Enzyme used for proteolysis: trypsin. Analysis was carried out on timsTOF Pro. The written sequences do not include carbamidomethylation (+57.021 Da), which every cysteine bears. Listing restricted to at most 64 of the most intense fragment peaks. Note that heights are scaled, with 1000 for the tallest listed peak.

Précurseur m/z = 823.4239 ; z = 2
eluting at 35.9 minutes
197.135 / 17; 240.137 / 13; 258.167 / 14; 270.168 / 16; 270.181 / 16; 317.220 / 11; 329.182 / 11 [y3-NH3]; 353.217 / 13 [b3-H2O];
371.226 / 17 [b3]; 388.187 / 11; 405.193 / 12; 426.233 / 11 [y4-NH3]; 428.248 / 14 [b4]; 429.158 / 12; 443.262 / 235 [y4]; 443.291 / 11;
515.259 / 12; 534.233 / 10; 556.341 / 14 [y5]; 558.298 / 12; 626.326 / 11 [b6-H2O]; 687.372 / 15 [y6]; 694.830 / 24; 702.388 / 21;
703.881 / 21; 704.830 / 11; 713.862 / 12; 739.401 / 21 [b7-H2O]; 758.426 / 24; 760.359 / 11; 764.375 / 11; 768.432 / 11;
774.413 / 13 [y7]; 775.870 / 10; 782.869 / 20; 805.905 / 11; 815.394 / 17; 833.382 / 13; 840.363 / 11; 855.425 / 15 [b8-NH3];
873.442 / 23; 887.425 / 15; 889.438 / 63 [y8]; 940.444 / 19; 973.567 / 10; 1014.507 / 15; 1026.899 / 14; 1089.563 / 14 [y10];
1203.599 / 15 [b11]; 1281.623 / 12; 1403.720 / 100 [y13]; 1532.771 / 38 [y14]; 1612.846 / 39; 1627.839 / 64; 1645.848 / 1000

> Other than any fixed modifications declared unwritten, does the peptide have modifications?
The answer is no.

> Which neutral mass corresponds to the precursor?
In daltons, 1644.833, from (m/z − 1.00728) × 2.

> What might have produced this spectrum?
LEKGESIDSMIPAQK (prob. 99%)

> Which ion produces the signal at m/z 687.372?
You are looking at y6 at m/z 687.372, which corresponds to the last 6 residues (MIPAQK), charge 1+.

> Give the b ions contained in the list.
b3, b4 and b11.

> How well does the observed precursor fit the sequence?
Theory gives m/z 823.4269; the error is then -3.7 ppm.